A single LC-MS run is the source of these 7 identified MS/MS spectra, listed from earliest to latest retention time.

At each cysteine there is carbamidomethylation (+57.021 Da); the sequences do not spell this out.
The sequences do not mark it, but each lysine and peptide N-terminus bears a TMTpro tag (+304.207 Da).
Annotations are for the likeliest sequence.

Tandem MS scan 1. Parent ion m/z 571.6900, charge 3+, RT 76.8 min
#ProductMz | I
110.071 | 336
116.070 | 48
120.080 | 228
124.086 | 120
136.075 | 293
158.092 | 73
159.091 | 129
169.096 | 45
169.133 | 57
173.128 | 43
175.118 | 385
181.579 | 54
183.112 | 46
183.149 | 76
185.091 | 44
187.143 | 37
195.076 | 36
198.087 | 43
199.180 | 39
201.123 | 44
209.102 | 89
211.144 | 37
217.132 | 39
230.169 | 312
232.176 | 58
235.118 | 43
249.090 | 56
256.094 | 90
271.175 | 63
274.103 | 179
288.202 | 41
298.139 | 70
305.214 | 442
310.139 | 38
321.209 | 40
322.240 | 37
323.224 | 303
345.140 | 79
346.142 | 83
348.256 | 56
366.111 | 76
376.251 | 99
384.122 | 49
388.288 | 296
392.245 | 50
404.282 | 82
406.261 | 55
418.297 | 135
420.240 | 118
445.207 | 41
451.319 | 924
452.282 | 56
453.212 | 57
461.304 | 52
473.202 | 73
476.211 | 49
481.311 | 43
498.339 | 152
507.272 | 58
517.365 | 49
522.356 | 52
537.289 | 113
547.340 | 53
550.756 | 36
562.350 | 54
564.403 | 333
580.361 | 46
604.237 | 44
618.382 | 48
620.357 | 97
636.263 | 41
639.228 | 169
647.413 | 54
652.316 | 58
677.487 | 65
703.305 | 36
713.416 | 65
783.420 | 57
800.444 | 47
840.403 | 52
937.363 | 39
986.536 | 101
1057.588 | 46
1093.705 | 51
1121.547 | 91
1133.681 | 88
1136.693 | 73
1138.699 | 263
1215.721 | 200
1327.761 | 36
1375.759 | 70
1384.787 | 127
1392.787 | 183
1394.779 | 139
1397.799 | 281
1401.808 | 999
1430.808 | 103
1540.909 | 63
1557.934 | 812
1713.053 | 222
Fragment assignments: 175.118 y1 +R, 288.202 y2 +L, 498.339 y4 +PI, 1093.705 y6 +YK, 647.413 y8 2+ +SL, 420.240 b1 +D, 507.272 b2 +S, 620.357 b3 +L, 783.420 b4 +Y, 1215.721 b5 +K, 158.092 y1-NH3, 271.175 y2-NH3, 481.311 y4-NH3, 392.245 a1, 1713.053 p, 136.075 imm(Y), 305.214 tag ion
Likeliest peptide: DSLYKPILR [90%]

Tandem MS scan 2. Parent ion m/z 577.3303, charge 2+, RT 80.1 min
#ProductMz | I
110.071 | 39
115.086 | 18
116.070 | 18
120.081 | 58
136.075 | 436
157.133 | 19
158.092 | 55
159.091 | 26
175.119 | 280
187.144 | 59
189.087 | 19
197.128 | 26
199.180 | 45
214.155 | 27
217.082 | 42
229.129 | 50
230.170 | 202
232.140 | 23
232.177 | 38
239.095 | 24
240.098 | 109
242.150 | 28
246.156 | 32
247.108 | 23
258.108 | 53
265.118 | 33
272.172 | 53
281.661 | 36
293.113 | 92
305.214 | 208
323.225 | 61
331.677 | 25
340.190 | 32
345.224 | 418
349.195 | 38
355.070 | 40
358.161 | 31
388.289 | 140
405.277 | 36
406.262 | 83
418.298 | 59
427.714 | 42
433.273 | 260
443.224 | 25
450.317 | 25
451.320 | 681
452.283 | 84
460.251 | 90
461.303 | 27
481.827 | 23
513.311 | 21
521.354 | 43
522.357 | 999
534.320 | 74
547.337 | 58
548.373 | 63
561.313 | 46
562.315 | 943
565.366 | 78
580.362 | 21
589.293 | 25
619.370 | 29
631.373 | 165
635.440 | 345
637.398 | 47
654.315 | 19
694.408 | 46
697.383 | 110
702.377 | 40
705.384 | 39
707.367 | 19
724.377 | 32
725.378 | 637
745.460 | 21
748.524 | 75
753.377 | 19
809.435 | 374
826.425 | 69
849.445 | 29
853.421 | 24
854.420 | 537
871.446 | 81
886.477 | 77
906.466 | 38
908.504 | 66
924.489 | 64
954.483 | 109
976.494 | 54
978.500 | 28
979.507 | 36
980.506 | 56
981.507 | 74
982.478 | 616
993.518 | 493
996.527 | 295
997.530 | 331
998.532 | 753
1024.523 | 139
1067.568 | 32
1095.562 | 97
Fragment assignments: 175.119 y1 +R, 246.156 y2 +A, 345.224 y3 +V, 460.251 y4 +D, 589.293 y5 +E, 702.377 y6 +L, 452.283 b1 +F, 565.366 b2 +L, 694.408 b3 +E, 809.435 b4 +D, 908.504 b5 +V, 158.092 y1-NH3, 229.129 y2-NH3, 443.224 y4-NH3, 120.081 imm(F), 305.214 tag ion
Likeliest peptide: FLEDVAR [90%]

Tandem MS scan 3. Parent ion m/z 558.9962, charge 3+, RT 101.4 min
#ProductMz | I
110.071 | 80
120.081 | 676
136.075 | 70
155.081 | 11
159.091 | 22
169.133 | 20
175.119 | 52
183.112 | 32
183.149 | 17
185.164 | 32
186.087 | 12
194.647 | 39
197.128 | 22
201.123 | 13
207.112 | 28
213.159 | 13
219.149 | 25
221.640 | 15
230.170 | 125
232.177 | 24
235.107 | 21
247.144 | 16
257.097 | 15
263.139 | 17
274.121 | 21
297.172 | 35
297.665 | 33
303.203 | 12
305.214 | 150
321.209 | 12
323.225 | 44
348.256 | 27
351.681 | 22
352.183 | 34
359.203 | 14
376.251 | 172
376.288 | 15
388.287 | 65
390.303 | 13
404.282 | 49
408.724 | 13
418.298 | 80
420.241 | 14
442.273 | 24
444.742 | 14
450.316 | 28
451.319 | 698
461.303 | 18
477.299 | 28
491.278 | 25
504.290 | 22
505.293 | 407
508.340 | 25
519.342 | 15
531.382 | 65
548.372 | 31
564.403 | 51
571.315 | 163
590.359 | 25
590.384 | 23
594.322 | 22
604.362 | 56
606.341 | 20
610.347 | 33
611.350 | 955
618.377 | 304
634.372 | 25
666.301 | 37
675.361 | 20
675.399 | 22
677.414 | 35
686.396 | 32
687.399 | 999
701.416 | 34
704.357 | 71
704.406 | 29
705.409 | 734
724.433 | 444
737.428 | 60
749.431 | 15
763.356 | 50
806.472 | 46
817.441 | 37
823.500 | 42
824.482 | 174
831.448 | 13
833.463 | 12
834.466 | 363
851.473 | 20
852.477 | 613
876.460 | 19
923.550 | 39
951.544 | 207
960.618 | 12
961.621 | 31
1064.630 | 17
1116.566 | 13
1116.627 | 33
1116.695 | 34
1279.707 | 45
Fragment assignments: 451.319 y1 +K, 611.350 y2 +C, 724.433 y3 +L, 823.500 y4 +V, 376.251 b1 +A, 505.293 b2 +E, 618.377 b3 +I, 705.409 b4 +S, 852.477 b5 +F, 951.544 b6 +V, 1064.630 b7 +L, 594.322 y2-NH3, 297.665 y2-NH3 2+, 806.472 y4-NH3, 687.399 b4-H2O, 834.466 b5-H2O, 348.256 a1, 477.299 a2, 590.384 a3, 677.414 a4, 824.482 a5, 923.550 a6, 183.112 int. IS-H2O, 185.164 int. VL-CO, 201.123 int. IS, 207.112 int. SF-CO, 213.159 int. VL, 219.149 int. FV-CO, 235.107 int. SF, 247.144 int. FV, 274.121 int. LC, 120.081 imm(F), 305.214 tag ion
Likeliest peptide: AEISFVLCK [99%]

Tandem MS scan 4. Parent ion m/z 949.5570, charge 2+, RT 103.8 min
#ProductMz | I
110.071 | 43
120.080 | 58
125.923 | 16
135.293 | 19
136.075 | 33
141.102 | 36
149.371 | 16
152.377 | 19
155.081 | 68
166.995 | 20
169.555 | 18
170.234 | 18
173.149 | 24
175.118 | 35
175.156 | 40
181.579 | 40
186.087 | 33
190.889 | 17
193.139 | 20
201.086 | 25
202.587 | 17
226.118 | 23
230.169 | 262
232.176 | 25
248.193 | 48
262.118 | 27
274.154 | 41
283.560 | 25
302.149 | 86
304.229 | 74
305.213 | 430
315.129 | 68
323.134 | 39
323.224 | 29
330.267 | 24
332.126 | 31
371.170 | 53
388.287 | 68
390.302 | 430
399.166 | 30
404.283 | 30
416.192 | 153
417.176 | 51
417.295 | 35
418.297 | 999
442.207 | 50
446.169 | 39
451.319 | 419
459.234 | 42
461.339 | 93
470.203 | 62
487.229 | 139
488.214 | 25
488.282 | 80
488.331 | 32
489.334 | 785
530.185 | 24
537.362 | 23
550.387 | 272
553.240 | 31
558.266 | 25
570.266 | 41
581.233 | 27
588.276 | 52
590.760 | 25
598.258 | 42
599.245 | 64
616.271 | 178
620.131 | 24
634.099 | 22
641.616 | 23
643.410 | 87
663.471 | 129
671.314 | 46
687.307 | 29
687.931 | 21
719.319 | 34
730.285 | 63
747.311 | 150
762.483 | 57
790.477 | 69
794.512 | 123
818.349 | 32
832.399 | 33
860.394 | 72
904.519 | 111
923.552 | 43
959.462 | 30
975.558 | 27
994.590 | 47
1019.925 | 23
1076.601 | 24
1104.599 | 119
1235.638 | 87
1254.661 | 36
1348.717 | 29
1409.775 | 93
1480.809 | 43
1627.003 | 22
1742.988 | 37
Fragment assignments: 451.319 y1 +K, 550.387 y2 +V, 663.471 y3 +I, 794.512 y4 +M, 923.552 y5 +E, 994.590 y6 +A, 1409.775 y10, 1480.809 y11 +A, 418.297 b1 +L, 489.334 b2 +A, 643.410 b4 +PG, 790.477 b5 +F, 904.519 b6 +N, 975.558 b7 +A, 1104.599 b8 +E, 1235.638 b9 +M, 1348.717 b10 +I, 390.302 a1, 461.339 a2, 762.483 a5, 1076.601 a8, 155.081 int. PG, 186.087 int. NA, 201.086 int. AE, 226.118 int. APG, 262.118 int. FN, 302.149 int. PGF, 315.129 int. NAE, 332.126 int. AEM, 416.192 int. PGFN, 446.169 int. NAEM, 487.229 int. PGFNA, 616.271 int. PGFNAE, 120.080 imm(F), 305.213 tag ion
Likeliest peptide: LAPGFNAEMIVK [99%]

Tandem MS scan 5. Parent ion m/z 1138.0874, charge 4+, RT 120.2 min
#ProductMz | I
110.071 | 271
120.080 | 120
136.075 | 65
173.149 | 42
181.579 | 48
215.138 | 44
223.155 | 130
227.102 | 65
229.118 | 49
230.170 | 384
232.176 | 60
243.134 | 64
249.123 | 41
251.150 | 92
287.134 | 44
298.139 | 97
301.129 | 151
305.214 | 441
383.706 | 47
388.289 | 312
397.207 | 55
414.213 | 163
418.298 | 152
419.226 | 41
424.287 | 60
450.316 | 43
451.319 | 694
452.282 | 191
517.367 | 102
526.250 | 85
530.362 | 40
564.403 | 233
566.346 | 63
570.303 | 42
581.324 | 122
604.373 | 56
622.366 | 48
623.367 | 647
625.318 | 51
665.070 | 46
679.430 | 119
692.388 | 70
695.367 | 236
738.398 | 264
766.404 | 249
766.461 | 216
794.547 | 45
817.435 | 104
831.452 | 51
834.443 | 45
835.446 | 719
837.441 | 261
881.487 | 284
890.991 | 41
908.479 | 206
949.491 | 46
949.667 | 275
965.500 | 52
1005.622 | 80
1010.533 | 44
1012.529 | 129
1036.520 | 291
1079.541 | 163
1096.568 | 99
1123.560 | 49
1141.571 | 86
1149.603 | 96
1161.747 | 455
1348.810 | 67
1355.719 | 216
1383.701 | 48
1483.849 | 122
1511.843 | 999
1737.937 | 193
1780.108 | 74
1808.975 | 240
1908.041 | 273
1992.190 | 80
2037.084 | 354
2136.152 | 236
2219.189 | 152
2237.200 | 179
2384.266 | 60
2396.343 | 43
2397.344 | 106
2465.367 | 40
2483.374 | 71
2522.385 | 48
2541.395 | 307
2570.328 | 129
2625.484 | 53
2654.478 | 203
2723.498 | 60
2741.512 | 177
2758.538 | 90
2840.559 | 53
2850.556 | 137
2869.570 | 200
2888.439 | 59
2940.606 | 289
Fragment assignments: 451.319 y1 +K, 566.346 y2 +D, 623.367 y3 +G, 452.282 b1 +F, 581.324 b2 +E, 695.367 b3 +N, 766.404 b4 +A, 837.441 b5 +A, 908.479 b6 +A, 965.500 b7 +G, 1079.541 b8 +N, 1511.843 b9 +K, 1737.937 b11 +PE, 1808.975 b12 +A, 1908.041 b13 +V, 2037.084 b14 +E, 2136.152 b15 +V, 2237.200 b16 +T, 2384.266 b17 +F, 2570.328 b19 +AD, 817.435 y5-NH3, 1010.533 b14-NH3 2+, 2219.189 b16-H2O, 424.287 a1, 1483.849 a9, 223.155 int. HI-CO, 227.102 int. PE, 229.118 int. VE, 249.123 int. TF, 251.150 int. HI, 298.139 int. PEA, 301.129 int. YH, 397.207 int. PEAV, 414.213 int. LYH, 419.226 int. VTFA, 526.250 int. PEAVE, 530.362 int. KP, 604.373 int. GNK, 625.318 int. PEAVEV, 110.071 imm(H), 120.080 imm(F), 136.075 imm(Y), 305.214 tag ion
Likeliest peptide: FENAAAGNKPEAVEVTFADFDGVLYHISNPNGDK [99%]

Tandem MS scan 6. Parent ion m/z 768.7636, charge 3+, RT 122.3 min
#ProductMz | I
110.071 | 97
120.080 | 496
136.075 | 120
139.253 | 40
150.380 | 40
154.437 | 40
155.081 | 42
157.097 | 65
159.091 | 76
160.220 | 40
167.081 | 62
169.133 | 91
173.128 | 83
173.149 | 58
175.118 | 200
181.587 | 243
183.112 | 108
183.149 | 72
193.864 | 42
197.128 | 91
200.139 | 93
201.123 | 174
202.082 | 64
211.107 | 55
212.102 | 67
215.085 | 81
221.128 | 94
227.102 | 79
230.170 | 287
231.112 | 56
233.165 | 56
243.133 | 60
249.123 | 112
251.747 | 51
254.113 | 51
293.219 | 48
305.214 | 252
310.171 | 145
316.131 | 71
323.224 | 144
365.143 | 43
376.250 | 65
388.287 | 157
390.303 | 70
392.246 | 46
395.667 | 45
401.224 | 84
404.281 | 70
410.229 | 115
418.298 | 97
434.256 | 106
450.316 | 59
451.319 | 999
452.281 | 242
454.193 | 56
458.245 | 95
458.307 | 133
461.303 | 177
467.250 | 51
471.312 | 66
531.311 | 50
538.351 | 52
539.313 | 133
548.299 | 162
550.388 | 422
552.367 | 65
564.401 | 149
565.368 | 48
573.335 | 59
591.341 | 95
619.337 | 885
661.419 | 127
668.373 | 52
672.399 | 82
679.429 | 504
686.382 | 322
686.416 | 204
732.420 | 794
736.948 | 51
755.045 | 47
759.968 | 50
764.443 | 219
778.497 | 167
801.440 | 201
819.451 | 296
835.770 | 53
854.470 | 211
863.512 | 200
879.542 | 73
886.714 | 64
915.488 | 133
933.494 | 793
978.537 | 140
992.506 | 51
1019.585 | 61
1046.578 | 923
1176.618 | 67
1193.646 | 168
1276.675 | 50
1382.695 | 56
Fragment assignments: 451.319 y1 +K, 550.388 y2 +V, 679.429 y3 +E, 778.497 y4 +V, 879.542 y5 +T, 434.256 b1 +E, 548.299 b2 +N, 619.337 b3 +A, 732.420 b4 +L, 819.451 b5 +S, 933.494 b6 +N, 1046.578 b7 +L, 1193.646 b8 +F, 661.419 y3-H2O, 801.440 b5-H2O, 915.488 b6-H2O, 1176.618 b8-NH3, 1276.675 b9-H2O, 591.341 a3, 173.128 int. LS-CO, 183.112 int. LS-H2O, 201.123 int. LS, 202.082 int. SN, 221.128 int. FT-CO, 231.112 int. FT-H2O, 249.123 int. FT, 120.080 imm(F), 305.214 tag ion
Likeliest peptide: ENALSNLFTMTVEVK [99%]

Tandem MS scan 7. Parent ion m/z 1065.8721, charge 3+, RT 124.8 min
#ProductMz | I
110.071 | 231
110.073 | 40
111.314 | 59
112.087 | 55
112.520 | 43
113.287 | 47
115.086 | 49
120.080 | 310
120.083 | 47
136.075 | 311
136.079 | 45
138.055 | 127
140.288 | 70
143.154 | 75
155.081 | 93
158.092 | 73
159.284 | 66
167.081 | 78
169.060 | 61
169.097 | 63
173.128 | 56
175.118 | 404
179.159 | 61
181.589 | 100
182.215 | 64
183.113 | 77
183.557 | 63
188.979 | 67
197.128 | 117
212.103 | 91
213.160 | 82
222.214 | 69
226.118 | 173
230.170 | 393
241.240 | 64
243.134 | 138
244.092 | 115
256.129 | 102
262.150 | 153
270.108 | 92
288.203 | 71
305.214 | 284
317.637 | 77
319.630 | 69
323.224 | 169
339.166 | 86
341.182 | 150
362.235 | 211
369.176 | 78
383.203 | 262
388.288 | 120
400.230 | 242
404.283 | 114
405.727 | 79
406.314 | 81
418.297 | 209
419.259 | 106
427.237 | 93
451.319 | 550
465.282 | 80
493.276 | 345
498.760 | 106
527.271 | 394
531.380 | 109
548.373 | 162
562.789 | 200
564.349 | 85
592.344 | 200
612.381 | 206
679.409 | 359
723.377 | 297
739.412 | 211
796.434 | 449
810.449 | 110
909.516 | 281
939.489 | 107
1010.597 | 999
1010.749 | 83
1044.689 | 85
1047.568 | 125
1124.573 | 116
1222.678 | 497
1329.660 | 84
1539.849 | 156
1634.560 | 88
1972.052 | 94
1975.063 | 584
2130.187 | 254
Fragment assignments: 451.319 y1 +K, 1329.660 y8, 419.259 b1 +N, 679.409 b3 +FI, 810.449 b4 +M, 939.489 b5 +E, 1124.573 b8 +GGA, 527.271 y6-NH3 2+, 120.080 imm(F), 305.214 tag ion
Likeliest peptide: NFIMEGGAMVLADGGVVCIDEFDK [90%]

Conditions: Species of origin: Mus musculus. The sample: material: chondrocytes; extract: total protein (unenriched); fraction: 03. Proteolysis: trypsin. Run on Orbitrap Fusion Lumos.